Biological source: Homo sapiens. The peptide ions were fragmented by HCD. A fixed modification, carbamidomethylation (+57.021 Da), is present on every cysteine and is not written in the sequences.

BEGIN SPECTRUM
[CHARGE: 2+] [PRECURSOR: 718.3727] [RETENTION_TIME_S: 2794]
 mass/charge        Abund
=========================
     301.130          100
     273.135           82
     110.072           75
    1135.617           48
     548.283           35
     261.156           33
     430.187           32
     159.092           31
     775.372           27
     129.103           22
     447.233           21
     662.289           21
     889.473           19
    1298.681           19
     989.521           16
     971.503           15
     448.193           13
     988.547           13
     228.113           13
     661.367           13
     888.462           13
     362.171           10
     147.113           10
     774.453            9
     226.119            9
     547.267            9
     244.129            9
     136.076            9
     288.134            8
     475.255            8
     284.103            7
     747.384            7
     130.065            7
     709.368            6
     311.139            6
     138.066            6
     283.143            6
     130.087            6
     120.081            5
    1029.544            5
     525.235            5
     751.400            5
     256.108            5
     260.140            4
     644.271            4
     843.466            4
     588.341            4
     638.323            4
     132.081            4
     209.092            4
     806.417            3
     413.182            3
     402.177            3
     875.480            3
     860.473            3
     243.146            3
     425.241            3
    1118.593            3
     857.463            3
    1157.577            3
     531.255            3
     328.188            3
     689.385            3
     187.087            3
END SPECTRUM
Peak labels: 110.072: imm H; 120.081: imm F; 129.103: y1-H2O; 130.087: y1-NH3; 136.076: imm Y; 147.113: y1; 159.092: imm W; 243.146: y2-H2O; 244.129: y2-NH3; 260.140: int. TW-CO; 261.156: y2; 273.135: a2; 283.143: int. YF-CO; 288.134: int. TW; 301.130: b2; 311.139: int. YF; 328.188: int. VDI; 362.171: int. FVD; 402.177: int. TWN; 430.187: b3-H2O; 447.233: y3; 475.255: int. FVDI; 525.235: int. YFVD; 531.255: y4-NH3; 547.267: b4; 548.283: y4; 661.367: y5; 662.289: b5; 709.368: p-H2O++; 747.384: a6; 774.453: y6; 775.372: b6; 860.473: a7; 888.462: b7; 889.473: y7; 971.503: b8-H2O; 988.547: y8; 1118.593: y9-NH3; 1135.617: y9; 1157.577: b9-H2O; 1298.681: y10
Peptide candidates: {"HYFVDIITWNK": 0.99}
PTMs: none
Formula: C70H98N16O17
Precursor mass error: +0.9 ppm
Bond coverage: 10 of 10
Source protein: Lipase member H (LIPH, Q8WWY8)
Protein's organism: Homo sapiens
Order taken from the database: none